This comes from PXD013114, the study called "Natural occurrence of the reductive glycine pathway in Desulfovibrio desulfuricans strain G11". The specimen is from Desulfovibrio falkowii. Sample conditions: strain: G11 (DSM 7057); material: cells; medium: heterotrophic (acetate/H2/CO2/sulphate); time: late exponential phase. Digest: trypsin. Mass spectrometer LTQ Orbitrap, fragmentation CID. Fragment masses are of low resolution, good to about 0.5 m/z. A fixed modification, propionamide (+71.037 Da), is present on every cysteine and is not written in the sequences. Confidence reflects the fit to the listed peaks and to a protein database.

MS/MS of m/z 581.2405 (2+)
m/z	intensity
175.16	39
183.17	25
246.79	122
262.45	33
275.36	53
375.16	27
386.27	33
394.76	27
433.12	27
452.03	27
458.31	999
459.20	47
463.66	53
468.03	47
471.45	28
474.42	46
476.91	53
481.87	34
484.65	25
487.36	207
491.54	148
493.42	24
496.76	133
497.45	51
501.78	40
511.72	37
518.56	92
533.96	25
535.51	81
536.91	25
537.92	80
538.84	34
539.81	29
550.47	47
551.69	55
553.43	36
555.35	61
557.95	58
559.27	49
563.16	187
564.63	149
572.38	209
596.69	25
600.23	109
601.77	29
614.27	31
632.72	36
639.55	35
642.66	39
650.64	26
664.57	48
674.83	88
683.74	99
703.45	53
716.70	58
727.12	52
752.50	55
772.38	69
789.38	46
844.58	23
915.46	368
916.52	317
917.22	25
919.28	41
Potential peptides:
#1 DMPDDTPDQK (probable)
PTMs: none
Theoretical neutral mass: 1160.4656 Da
Precursor error: +0.8 ppm
Protein: 5'-deoxynucleotidase (Defa_25350, A0ABQ0EBD0)
Species: Desulfovibrio falkowii
Observed mass: 1160.466 Da
Assigned peaks:
ion	m/z
y2+	275.36
y8++	458.31
y4+	487.36
parent-H2O++	572.38
y6+	703.45
b7+	772.38
y8+	915.46